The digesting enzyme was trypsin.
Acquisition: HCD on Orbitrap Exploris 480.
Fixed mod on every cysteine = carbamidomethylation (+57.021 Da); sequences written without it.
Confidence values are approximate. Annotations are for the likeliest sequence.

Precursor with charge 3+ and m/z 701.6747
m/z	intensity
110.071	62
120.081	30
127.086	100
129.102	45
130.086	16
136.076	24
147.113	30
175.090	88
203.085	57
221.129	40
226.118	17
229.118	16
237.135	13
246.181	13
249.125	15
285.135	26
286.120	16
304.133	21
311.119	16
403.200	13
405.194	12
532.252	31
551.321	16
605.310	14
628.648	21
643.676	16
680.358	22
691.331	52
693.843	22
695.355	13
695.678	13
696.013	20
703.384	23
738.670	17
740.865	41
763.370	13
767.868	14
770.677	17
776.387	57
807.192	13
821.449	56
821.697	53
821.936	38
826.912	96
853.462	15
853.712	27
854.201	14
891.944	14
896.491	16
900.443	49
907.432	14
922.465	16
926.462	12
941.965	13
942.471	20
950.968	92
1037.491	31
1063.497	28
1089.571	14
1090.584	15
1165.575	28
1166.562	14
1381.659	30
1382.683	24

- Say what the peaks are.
  m/z 120.081: Imm-F
m/z 129.102: y1-H2O+
m/z 130.086: y1-NH3+
m/z 147.113: y1+
m/z 175.090: a2+
m/z 203.085: b2+
m/z 221.129: internal TF-CO
m/z 246.181: y2+
m/z 249.125: internal TF
m/z 286.120: b3-H2O+
m/z 304.133: b3+
m/z 551.321: y5+
m/z 680.358: y6+
m/z 691.331: y12++
m/z 740.865: y13++
m/z 767.868: y14-NH3++
m/z 776.387: y14++
m/z 826.912: y15++
m/z 900.443: y16++
m/z 922.465: y8+
m/z 941.965: y17-H2O++
m/z 942.471: y17-H2O++ isotope
m/z 950.968: y17++
m/z 1037.491: y9+
m/z 1165.575: y10+
m/z 1381.659: y12+

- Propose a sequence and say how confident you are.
  AMTFTAVSEKDNQEGTFVK [confident, 99%]

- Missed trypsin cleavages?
  The peptide has 1, after K10.